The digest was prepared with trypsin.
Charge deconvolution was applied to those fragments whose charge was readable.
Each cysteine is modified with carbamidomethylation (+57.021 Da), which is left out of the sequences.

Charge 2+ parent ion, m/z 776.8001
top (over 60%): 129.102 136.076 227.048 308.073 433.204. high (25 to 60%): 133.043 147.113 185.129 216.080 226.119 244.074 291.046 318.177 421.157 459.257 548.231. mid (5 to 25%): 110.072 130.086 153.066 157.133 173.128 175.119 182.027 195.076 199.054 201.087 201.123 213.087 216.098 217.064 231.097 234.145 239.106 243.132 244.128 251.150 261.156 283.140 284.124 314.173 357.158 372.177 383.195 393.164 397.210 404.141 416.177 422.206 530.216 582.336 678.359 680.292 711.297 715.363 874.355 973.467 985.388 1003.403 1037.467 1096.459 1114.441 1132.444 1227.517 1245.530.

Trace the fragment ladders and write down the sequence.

The 2+ precursor at m/z 776.8001 corresponds to a neutral mass of 1551.586 Da.

y series, read from the C-terminus, beginning at water plus a proton (19.018):
y1 147.113: +128.095 = K
y2 261.156: +114.043 = N
y3 318.177: +57.021 = G
y4 433.204: +115.027 = perhaps D
y5 548.231: +115.027 = D
y6 711.297: +163.066 = Y
y7 874.355: +163.058 = Y
y8 1003.403: +129.048 = E
y9 1132.444: +129.041 = E
y10 1245.530: +113.086 = L/I
Going from the last y ion to the whole peptide (MH+): 307.06 = a gap, perhaps C(+57.02) + M(+15.99)

b series from the N-terminal end, starting value H+ (1.007):
b2 308.073: +307.066 = a gap, perhaps C(+57.02) + M(+15.99)
b3 421.157: +113.084 = L/I

So far the sequence reads [307.066 Da]LEEYYD[115.027 Da]GNK, with masses in place of the unread parts. Mass does not tell L from I, so L stands for either.

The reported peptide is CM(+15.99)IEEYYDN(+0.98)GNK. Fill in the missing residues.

C(+57.02)M(+15.99) weighs 307.066, for the gap of 307.066.
N(+0.98) weighs 115.027, for the gap of 115.027.
The peptide's calculated mass is 1551.586 Da.

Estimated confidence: 99%
Identified fragments:
147.113	y1
261.156	y2
318.177	y3
433.204	y4
548.231	y5
711.297	y6
874.355	y7
1003.403	y8
1132.444	y9
1245.530	y10
308.073	b2
421.157	b3
129.102	y1-H2O
130.086	y1-NH3
244.128	y2-NH3
416.177	y4-NH3
530.216	y5-H2O
985.388	y8-H2O
1114.441	y9-H2O
1227.517	y10-H2O
244.074	b2-CH4SO
357.158	b3-CH4SO
133.043	a1
393.164	a3
243.132	internal-IE
372.177	internal-IEE
136.076	imm(Y)